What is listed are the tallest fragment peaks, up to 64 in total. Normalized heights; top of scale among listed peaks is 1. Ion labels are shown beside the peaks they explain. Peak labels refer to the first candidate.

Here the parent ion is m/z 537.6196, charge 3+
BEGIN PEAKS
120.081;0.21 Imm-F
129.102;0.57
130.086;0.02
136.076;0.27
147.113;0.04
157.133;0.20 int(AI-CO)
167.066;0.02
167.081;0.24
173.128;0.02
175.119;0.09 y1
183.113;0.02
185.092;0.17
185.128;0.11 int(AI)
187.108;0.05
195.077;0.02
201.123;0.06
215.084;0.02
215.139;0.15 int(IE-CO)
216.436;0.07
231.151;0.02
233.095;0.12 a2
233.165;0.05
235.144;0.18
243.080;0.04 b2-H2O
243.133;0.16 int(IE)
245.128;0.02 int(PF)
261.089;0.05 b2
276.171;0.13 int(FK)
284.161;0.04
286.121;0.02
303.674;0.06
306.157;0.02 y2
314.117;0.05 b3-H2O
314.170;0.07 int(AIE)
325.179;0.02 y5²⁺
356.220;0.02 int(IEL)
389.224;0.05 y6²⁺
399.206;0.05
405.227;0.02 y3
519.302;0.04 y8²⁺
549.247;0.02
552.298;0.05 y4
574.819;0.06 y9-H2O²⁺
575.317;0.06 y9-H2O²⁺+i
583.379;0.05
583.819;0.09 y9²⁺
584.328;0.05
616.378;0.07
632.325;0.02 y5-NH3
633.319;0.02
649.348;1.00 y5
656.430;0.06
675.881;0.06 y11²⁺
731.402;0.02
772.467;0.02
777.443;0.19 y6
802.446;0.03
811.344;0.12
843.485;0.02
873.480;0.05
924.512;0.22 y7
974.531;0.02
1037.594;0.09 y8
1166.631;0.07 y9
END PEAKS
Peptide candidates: {"EMAIELFKPFVMR": "firm"}
Mods: none | Elemental formula: C75H119N17O18S2 | Monoisotopic mass: 1609.8360 Da | Precursor error: +0.6 ppm | Backbone bonds with an ion: 10 of 12 | Protein match: DNA-directed RNA polymerase subunit beta' (rpoC, Q8DS47) | Location: 361-373 | Order not fixed by the main ion series: E1-M2, A3-I4

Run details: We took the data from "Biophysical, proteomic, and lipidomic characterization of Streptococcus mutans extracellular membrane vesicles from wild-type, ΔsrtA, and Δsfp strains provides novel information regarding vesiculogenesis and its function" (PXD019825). Sample from Streptococcus mutans serotype C. Conditions of this sample: material: cytoplasmic membrane; medium: Terleckyj defined medium; genotype: wild type. For digestion, trypsin was used. Run on Q Exactive HF.